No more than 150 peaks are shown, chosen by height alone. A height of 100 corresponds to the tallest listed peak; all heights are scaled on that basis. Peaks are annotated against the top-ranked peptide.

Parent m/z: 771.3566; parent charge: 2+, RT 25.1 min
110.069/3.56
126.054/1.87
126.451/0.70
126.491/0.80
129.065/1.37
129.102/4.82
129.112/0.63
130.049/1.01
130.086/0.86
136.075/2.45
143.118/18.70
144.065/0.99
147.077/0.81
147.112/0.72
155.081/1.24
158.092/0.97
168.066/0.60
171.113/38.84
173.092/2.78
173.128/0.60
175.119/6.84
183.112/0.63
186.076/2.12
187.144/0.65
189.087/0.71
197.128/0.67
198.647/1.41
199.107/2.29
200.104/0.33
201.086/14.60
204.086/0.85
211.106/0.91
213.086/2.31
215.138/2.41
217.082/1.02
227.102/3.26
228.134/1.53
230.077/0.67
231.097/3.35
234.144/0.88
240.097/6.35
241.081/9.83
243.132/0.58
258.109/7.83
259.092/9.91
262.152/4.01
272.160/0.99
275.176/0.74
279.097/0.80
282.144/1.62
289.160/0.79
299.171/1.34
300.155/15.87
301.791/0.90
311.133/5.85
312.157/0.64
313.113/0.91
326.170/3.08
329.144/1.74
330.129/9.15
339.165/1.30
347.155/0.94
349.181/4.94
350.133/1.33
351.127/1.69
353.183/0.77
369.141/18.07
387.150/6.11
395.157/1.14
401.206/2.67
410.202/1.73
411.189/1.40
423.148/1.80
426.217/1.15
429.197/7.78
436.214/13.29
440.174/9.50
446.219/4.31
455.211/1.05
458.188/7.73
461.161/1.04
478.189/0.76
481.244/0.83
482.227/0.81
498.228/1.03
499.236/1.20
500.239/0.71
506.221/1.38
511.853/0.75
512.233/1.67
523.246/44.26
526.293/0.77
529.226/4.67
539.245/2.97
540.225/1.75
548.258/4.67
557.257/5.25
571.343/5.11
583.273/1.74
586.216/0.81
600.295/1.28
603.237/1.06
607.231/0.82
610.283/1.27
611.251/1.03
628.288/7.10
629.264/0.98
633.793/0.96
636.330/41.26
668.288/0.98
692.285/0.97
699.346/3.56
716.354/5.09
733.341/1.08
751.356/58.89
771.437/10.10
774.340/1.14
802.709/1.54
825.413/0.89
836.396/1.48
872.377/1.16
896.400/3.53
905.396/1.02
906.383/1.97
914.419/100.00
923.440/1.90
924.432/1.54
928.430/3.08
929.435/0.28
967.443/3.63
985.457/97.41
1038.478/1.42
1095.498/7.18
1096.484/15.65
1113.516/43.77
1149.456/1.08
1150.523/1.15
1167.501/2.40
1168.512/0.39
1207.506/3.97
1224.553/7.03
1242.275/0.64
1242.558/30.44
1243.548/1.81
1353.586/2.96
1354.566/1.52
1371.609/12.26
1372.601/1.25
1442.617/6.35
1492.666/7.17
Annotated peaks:
175.119  y1 +R
262.152  y2 +S
349.181  y3 +S
436.214  y4 +S
523.246  y5 +S
636.330  y6 +I
751.356  y7 +D
914.419  y8 +Y
985.457  y9 +A
1113.516  y10 +Q
1242.558  y11 +E
1371.609  y12 +E
171.113  b2 +VA
300.155  b3 +E
429.197  b4 +E
557.257  b5 +Q
628.288  b6 +A
906.383  b8 +YD
158.092  y1-NH3
506.221  y5-NH3
733.341  y7-H2O
967.443  y9-H2O
1095.498  y10-H2O
1096.484  y10-NH3
548.258  y10-H2O²⁺
1224.553  y11-H2O
1353.586  y12-H2O
1354.566  y12-NH3
282.144  b3-H2O
411.189  b4-H2O
539.245  b5-H2O
540.225  b5-NH3
610.283  b6-H2O
143.118  a2
272.160  a3
600.295  a6
173.092  AE-CO internal
200.104  QA internal
201.086  AE internal
231.097  EE-CO internal
240.097  EQ-H2O internal
241.081  EE-H2O internal
258.109  EQ internal
259.092  EE internal
279.097  YD internal
311.133  EQA-H2O internal
329.144  EQA internal
330.129  AEE internal
350.133  AYD internal
369.141  EEQ-H2O internal
387.150  EEQ internal
458.188  AEEQ internal
478.189  QAYD internal
129.112  imm. R
136.075  imm. Y
1372.601  y12 M+1
Likeliest peptide: VAEEQAYDISSSSR
Certainty: high, 99%
Modified residues: none; Molecular formula: C63H100N18O27; Monoisotopic mass: 1540.7005 Da; Error: -1.2 ppm; Share of listed intensity explained: 81%; Cleavages seen: 12 of 13; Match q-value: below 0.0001; Source protein: Uncharacterized protein (SMACR_05954, A0A8S8ZY42); Measured neutral mass: 1540.699 Da

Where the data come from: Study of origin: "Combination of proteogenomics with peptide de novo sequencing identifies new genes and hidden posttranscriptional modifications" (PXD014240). This one is from Sordaria macrospora. Recorded for this sample: strain: R19027 (wild type); genotype: wild type; genome: PRJNA391581; material: mycelium; time: 7 days; medium: BMM liquid medium; method: trypsin digestion, pH 8. For digestion, trypsin was used.